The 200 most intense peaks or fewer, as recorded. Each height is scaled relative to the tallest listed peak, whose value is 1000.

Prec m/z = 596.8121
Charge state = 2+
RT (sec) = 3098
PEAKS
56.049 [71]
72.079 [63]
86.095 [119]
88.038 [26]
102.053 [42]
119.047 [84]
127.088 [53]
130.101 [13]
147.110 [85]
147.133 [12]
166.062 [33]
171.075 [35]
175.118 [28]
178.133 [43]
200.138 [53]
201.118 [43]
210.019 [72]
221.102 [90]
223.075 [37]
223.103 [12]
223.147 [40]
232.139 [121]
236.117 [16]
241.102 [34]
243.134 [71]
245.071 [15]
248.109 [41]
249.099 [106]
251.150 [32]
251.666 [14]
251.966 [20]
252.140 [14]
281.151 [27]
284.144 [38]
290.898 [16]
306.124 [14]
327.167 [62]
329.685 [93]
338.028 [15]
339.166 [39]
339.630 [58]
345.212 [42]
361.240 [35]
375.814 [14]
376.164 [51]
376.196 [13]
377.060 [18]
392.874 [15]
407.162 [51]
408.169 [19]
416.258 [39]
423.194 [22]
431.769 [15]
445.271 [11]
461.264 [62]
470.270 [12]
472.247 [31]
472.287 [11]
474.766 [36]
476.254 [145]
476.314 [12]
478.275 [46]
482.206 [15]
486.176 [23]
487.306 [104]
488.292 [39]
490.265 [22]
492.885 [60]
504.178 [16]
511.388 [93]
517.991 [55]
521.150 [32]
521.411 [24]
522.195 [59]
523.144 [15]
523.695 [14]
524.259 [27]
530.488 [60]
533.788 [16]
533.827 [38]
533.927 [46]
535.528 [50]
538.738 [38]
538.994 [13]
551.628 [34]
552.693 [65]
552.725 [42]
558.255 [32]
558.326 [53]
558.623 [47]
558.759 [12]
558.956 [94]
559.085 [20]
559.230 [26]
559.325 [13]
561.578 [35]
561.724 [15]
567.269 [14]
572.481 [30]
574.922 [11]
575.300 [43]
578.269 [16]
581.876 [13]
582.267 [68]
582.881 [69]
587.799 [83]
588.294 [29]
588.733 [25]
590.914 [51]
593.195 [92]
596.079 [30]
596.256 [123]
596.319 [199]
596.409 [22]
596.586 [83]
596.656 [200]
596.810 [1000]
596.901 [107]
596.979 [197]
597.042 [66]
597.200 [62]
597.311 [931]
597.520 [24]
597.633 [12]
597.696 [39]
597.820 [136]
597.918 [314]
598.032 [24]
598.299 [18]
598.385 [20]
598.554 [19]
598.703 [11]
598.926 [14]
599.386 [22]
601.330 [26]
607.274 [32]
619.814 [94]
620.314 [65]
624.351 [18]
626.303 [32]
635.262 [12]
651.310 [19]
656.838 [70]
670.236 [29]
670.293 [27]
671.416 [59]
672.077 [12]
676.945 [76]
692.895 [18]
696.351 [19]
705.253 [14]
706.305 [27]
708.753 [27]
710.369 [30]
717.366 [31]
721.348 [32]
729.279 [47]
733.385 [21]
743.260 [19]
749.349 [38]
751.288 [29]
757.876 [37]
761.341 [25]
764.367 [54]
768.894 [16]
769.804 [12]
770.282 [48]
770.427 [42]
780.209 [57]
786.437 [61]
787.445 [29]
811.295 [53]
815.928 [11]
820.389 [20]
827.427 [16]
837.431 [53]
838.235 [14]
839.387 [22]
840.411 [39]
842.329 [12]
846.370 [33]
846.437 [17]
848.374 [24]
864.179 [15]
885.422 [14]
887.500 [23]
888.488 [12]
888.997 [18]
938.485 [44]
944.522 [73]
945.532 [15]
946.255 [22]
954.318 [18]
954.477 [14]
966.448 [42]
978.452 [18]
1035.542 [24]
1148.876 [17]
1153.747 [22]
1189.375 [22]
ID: [-17.0265]-QHGTDLAAALGR
Estimated confidence: confident, 99%
Next best: n/a
Mods: cyclisation to pyroglutamate on the N-terminus
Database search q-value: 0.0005
Protein: Enolase (HFX_2343, I3R720)
Residues: 120-131
Taxon: Haloferax mediterranei
Precursor neutral mass: 1191.610 Da
Residues the ladder does not order: Q1-H2
Fragment ions: {"175.12": "y1+", "232.14": "y2+", "416.26": "y4+", "487.31": "y5+", "558.33": "y6+", "671.42": "y7+", "786.44": "y8+", "887.50": "y9+", "944.52": "y10+", "249.10": "b2+", "407.16": "b4+", "522.20": "b5+", "706.31": "b7+", "848.37": "b9+", "470.27": "y5-NH3+", "504.18": "b5-H2O+", "221.10": "a2+", "820.39": "a9+", "587.80": "precursor-H2O++", "86.10": "L/I immonium", "88.04": "D immonium", "408.17": "b4+ 13C", "787.45": "y8+ 13C", "945.53": "y10+ 13C"}

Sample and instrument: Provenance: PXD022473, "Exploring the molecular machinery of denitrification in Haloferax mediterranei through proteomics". Sample: Haloferax mediterranei ATCC 33500. Recorded for this sample: strain: R-4 (ATCC 33500); material: membrane fraction (detergent micelles); genotype: wild type; treatment: anaerobic with 50 mM nitrate (denitrifying); time: 6 days anaerobic incubation; medium: 20% salt water with 0.5% yeast extract; extract: Triton X-100 solubilised membrane proteins; method: reversed-phase peptide LC, positive ESI QTOF, Auto MS/MS. The digest was prepared with trypsin. Ions fragmented via CID.